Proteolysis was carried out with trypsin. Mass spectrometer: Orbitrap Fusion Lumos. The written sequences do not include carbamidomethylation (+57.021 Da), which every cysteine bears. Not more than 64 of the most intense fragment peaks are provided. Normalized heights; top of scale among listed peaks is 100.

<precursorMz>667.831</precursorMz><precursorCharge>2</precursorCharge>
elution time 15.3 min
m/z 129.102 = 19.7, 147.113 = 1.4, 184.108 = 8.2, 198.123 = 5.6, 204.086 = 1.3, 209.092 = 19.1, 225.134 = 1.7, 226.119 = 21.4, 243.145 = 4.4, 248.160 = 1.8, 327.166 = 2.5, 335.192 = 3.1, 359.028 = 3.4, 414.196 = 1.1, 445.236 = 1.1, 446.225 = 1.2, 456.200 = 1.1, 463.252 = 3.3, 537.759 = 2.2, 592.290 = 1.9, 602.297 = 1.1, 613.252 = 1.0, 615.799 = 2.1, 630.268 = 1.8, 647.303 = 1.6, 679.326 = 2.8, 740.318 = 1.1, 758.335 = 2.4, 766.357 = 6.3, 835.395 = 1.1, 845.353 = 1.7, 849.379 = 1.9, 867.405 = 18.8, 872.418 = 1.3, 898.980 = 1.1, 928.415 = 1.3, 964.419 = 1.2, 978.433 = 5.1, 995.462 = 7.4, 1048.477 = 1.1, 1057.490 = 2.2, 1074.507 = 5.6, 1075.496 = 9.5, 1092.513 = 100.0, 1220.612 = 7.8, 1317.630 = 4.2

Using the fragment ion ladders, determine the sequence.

The precursor, m/z 667.831 with charge state 2+, has neutral mass 1333.647 Da.

The y series is read from the C-terminus and starts from water plus a proton (19.018):
y1 147.113: +128.095 = K
y2 248.160: +101.047 = T
y3 335.192: +87.032 = S
y4 463.252: +128.060 = Q
y5 592.290: +129.038 = E
y6 679.326: +87.036 = S
y7 766.357: +87.031 = S
y8 867.405: +101.048 = T
y9 995.462: +128.057 = Q
y10 1092.513: +97.051 = P
y11 1220.612: +128.099 = K
Final y -> MH+: 114.04 = N

b series, read from the N-terminus, beginning at a proton (1.007):
b2 243.145: +242.138 = maybe E + L/I, or K + N; order not shown
b? 872.418: +629.273 = a gap (residues unknown)

Matched peptide: NKPQTSSEQSTK. Calculated mass: 1333.647 Da.

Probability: 99%
Assignments: {"129.102": "y1-H2O", "147.113": "y1", "225.134": "b2-H2O", "226.119": "b2-NH3", "243.145": "b2", "248.160": "y2", "327.166": "int(PQT)", "335.192": "y3", "414.196": "int(PQTS)", "445.236": "y4-H2O", "446.225": "y4-NH3", "463.252": "y4", "537.759": "y10-H2O++", "592.290": "y5", "602.297": "y11-NH3++", "630.268": "int(PQTSSE)", "679.326": "y6", "766.357": "y7", "867.405": "y8", "872.418": "b8", "978.433": "y9-NH3", "995.462": "y9", "1074.507": "y10-H2O", "1075.496": "y10-NH3", "1092.513": "y10", "1220.612": "y11"}